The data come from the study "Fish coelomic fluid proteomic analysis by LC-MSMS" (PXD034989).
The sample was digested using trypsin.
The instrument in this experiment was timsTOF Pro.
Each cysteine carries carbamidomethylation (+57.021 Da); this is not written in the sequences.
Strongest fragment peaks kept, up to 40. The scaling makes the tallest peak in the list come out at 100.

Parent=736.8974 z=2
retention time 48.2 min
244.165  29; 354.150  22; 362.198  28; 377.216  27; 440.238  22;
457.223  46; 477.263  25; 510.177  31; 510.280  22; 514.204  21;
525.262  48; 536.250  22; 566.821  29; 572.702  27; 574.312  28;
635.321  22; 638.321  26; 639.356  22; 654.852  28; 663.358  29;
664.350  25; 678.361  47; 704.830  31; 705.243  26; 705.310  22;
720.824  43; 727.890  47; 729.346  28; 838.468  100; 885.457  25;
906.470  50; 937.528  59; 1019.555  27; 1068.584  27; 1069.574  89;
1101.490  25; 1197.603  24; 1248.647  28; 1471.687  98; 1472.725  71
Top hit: FKEMVTVLYSQK
Confidence: 0.99
Modifications: none | Chemical formula: C68H109N15O19S | Precursor mass error: +3.9 ppm | Intensity explained: 32% | Backbone bonds with an ion: 7 of 11 | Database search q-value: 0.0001
Peak assignments:
362.198  y(3)
525.262  y(4)
838.468  y(7)
937.528  y(8)
1068.584  y(9)
1197.603  y(10)
663.358  y(11)^2
536.250  b(4)
635.321  b(5)
654.852  y(11)-NH3^2
377.216  a(3)
727.890  precursor-H2O^2